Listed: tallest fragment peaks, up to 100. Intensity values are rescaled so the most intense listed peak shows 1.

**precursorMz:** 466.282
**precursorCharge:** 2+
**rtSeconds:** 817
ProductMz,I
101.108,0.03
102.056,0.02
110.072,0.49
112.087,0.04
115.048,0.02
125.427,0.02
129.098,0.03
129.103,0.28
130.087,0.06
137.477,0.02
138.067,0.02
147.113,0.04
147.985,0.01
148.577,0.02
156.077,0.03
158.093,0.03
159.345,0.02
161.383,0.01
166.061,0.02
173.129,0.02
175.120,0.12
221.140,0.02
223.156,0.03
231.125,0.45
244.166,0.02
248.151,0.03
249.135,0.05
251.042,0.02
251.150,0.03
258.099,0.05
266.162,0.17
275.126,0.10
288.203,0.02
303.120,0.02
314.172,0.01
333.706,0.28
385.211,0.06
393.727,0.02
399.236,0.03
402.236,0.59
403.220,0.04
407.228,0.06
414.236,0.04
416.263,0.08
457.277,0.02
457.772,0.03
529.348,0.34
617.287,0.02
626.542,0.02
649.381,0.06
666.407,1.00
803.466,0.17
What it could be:
1) KHHIQLR - very high
Modifications: none
Theoretical neutral mass: 930.5512 Da
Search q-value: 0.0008
Measured neutral mass: 930.549 Da
Order not shown by the fragments: none
Marked peaks: 101.108 is a1, 110.072 is immonium H, 112.087 is immonium R-17, 158.093 is y1-17, 175.120 is y1, 223.156 is int. HI-28, 248.151 is b2-18, 249.135 is b2-17, 251.150 is int. HI, 266.162 is b2, 275.126 is int. HH, 288.203 is y2, 314.172 is b5-17^2, 333.706 is y5^2, 385.211 is b3-18, 393.727 is y6-17^2, 399.236 is y3-17, 402.236 is y6^2, 403.220 is b3, 416.263 is y3, 457.277 is parent-18^2, 457.772 is parent-17^2, 529.348 is y4, 649.381 is y5-17, 666.407 is y5, 803.466 is y6

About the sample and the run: Protease for the digest: trypsin. Mass spectrometer used: Q Exactive HF-X.